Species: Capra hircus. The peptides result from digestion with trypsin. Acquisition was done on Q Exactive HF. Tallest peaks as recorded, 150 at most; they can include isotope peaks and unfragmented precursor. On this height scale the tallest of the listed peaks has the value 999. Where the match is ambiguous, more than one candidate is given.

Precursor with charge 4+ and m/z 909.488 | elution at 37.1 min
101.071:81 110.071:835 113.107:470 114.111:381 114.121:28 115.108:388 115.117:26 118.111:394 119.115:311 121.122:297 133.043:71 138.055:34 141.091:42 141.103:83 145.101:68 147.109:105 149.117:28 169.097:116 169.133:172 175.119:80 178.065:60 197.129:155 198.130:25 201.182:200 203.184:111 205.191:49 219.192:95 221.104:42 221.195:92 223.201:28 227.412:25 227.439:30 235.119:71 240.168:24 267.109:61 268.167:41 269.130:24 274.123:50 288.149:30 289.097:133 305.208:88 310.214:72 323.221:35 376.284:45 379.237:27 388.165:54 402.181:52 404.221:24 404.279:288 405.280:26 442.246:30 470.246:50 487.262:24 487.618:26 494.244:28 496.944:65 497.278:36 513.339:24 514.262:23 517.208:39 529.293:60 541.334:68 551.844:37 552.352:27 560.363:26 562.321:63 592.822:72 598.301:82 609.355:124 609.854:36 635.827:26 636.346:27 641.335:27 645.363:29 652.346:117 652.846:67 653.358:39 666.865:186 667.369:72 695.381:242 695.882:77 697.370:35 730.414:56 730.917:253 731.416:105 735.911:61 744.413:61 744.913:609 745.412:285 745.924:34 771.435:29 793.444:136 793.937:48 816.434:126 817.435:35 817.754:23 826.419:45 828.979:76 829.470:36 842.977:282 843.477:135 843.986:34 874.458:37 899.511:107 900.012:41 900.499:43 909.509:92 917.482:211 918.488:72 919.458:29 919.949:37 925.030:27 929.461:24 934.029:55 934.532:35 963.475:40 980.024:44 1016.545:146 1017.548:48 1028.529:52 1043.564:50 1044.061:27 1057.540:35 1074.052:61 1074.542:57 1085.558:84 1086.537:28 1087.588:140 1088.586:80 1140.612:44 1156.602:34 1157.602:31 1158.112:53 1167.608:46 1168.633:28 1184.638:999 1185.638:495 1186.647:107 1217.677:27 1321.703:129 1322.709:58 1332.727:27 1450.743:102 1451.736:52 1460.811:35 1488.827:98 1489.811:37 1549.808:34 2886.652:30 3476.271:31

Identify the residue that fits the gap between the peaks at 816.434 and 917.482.
The distance between the peaks is 101.048, which fits the residue mass of threonine (T), 101.048.

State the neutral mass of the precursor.
Neutral mass = 4 × (m/z − 1.00728) = 3633.923 Da.

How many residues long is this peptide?
It has 27 residues.

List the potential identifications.
1. (itraq8)-VHK(itraq8)EDDGVPVIC(cam)QVEHPAVTGNLQTQR	99%

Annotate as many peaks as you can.
101.071 imm. Q; 110.071 imm. H; 113.107 tag reporter; 114.111 tag reporter; 114.121 tag reporter; 115.108 tag reporter; 115.117 tag reporter; 118.111 tag reporter; 119.115 tag reporter; 121.122 tag reporter; 133.043 imm. C(cam); 141.103 internal-PA-CO; 169.097 internal-PA; 169.133 internal-VP-CO; 175.119 y1; 197.129 internal-VP; 198.130 internal-VP isotope; 235.119 internal-HP; 267.109 internal-EH; 268.167 internal-PAV; 274.123 internal-IC(cam); 289.097 internal-C(cam)Q; 310.214 internal-PVI; 376.284 a1; 388.165 internal-C(cam)QV; 402.181 internal-IC(cam)Q; 404.221 y3; 404.279 b1; 405.280 b1 isotope; 470.246 internal-PVIC(cam); 496.944 b8^3; 497.278 b8^3 isotope; 513.339 a2; 517.208 internal-C(cam)QVE; 529.293 b9^3; 541.334 b2; 551.844 b4^2; 562.321 b10^3; 592.822 y11^2; 598.301 internal-PVIC(cam)Q; 609.355 b5^2; 609.854 b5^2 isotope; 645.363 y5; 652.346 y12-H2O^2; 652.846 y12-H2O^2 isotope; 653.358 b12^3; 666.865 b6^2; 667.369 b6^2 isotope; 695.381 b7^2; 695.882 b7^2 isotope; 697.370 internal-PVIC(cam)QV; 735.911 b8-H2O^2; 744.913 b8^2; 745.412 b8^2 isotope; 793.444 b9^2; 816.434 y7; 817.435 y7 isotope; 817.754 b16^3; 842.977 b10^2; 843.477 b10^2 isotope; 843.986 b10^2 2nd isotope; 899.511 b11^2; 900.012 b11^2 isotope; 917.482 y8; 918.488 y8 isotope; 919.458 y16^2; 1016.545 y9; 1017.548 y9 isotope; 1043.564 b13^2; 1044.061 b13^2 isotope; 1074.052 y19^2; 1087.588 y10; 1088.586 y10 isotope; 1167.608 y11-NH3; 1184.638 y11; 1185.638 y11 isotope; 1186.647 y11 2nd isotope; 1321.703 y12; 1322.709 y12 isotope; 1332.727 b6; 1450.743 y13; 1451.736 y13 isotope; 1488.827 b8; 1549.808 y14

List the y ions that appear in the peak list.
y1, y3, y5, y7, y8, y9, y10, y11, y12, y13, y14, y16 and y19.

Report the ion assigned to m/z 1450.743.
The ion y13 accounts for m/z 1450.743: the last 13 residues (EHPAVTGNLQTQR), charge 1+.